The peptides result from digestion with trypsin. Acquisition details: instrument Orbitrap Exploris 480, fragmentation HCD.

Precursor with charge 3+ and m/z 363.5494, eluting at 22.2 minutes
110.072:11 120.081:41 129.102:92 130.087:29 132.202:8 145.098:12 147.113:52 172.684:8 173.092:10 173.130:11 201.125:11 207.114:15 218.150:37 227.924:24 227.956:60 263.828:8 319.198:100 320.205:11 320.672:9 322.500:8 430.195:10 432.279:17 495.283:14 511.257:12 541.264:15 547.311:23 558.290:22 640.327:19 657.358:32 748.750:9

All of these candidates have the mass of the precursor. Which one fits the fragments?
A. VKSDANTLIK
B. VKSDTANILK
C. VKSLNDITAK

Answer: C
Compare the matched b and y ions: 2 for A, 2 for B and 7 for C.

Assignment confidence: 99%
Fragment assignments: 129.10 [y_1-H2O], 130.09 [y_1-NH3], 145.10 [TA-CO internal], 147.11 [y_1], 173.09 [TA internal], 201.13 [y_2-NH3], 218.15 [y_2], 319.20 [y_3], 320.67 [b_6-NH3++], 430.20 [SLND internal], 432.28 [y_4], 495.28 [y_9++], 547.31 [y_5], 640.33 [b_6-NH3], 657.36 [b_6]